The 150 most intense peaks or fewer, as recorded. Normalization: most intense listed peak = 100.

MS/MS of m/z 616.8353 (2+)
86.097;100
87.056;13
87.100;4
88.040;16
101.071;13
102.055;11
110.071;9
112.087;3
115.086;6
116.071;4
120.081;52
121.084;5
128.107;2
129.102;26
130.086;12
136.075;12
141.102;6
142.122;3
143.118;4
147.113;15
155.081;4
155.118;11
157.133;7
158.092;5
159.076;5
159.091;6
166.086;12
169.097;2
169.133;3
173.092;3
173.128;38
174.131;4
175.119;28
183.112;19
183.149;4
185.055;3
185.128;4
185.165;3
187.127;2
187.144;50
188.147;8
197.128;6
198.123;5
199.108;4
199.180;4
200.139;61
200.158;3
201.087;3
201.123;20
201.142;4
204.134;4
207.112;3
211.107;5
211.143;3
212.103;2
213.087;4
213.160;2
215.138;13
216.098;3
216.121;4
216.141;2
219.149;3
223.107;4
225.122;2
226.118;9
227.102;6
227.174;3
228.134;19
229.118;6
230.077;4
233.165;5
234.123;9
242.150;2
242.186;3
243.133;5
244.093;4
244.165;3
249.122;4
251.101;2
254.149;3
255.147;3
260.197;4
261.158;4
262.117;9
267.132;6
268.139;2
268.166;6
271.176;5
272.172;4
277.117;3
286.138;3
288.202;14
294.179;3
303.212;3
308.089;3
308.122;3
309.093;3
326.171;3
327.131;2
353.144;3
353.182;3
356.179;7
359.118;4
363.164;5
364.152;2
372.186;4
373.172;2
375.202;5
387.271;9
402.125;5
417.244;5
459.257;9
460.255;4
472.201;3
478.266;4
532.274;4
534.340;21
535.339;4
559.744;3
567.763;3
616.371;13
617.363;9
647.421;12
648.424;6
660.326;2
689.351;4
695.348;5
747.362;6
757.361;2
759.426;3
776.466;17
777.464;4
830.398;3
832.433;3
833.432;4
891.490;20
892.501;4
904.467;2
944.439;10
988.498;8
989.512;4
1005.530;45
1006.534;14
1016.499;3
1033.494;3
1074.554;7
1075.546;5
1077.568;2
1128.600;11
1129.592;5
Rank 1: NLNDEIFVIR
Estimated probability: 99%
Mods: none | Chemical formula: C55H89N15O17 | Precursor error: -0.0 ppm | Intensity explained: 45% | Bonds covered: 8 of 9 | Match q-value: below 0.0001 | Taxon: Danio rerio | Order taken from the database: N1-L2
Identified fragments:
m/z 86.10: Imm-L/I
m/z 200.14: a2
m/z 120.08: Imm-F
m/z 1005.53: y8
m/z 175.12: y1
m/z 534.34: y4
m/z 891.49: y7
m/z 228.13: b2
m/z 776.47: y6
m/z 88.04: Imm-D
m/z 1006.53: y8 isotope
m/z 288.20: y2
m/z 87.06: a1
m/z 215.14: internal EI-CO
m/z 647.42: y5
m/z 102.06: Imm-E
m/z 387.27: y3
m/z 988.50: y8-NH3
m/z 648.42: y5 isotope
m/z 271.18: y2-NH3
m/z 121.08: Imm-F isotope
m/z 158.09: y1-NH3
m/z 243.13: internal EI
m/z 233.17: internal IF-CO
m/z 211.11: b2-NH3
m/z 87.10: Imm-L/I isotope
m/z 261.16: internal IF
m/z 230.08: internal ND
m/z 777.46: y6 isotope
m/z 892.50: y7 isotope
m/z 359.12: internal NDE
m/z 535.34: y4 isotope
m/z 472.20: internal LNDE
m/z 185.17: internal VI-CO
m/z 112.09: Imm-R-NH3
m/z 213.16: internal VI
m/z 216.14: internal EI-CO isotope
m/z 225.12: internal EI-H2O

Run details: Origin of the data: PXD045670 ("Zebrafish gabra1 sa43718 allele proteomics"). The sample is from Danio rerio. Sample conditions: material: whole brain homogenate. Enzyme used for proteolysis: trypsin. Instrument for these spectra: Q Exactive.